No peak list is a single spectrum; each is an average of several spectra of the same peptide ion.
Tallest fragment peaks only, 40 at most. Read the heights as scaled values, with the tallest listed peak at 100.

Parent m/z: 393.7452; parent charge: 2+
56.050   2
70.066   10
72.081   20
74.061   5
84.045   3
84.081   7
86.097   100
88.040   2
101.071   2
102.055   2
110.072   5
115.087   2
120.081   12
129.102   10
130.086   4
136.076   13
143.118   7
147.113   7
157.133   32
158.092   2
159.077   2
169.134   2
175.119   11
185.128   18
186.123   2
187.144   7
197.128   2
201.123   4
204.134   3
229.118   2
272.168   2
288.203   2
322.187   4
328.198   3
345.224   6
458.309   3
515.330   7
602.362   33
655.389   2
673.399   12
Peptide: LASGLGLR, 0.99
Modified residues: none; Chemical formula: C34H63N11O10; Calculated monoisotopic mass: 785.4759 Da; Explained intensity: 62%; Backbone bonds with an ion: 7 of 7; Protein match: Heme chaperone HemW (hemW, P52062); Location: 151-158; Stretches of unproven order: none
Fragment ions:
56.050   2 (?)
70.066   10 (?)
72.081   20 (?)
74.061   5 (?)
84.045   3 (?)
84.081   7 (?)
86.097   100 (immonium L/I)
88.040   2 (?)
101.071   2 (?)
102.055   2 (?)
110.072   5 (?)
115.087   2 (?)
120.081   12 (?)
129.102   10 (?)
130.086   4 (?)
136.076   13 (?)
143.118   7 (?)
147.113   7 (?)
157.133   32 (a2)
158.092   2 (y1-NH3)
159.077   2 (internal-AS)
169.134   2 (?)
175.119   11 (y1)
185.128   18 (b2)
186.123   2 (?)
187.144   7 (?)
197.128   2 (?)
201.123   4 (?)
204.134   3 (?)
229.118   2 (?)
272.168   2 (?)
288.203   2 (y2)
322.187   4 (?)
328.198   3 (y3-NH3)
345.224   6 (y3)
458.309   3 (y4)
515.330   7 (y5)
602.362   33 (y6)
655.389   2 (y7-H2O)
673.399   12 (y7)

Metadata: The sample was sourced from Escherichia coli. Precursor fragmentation: HCD.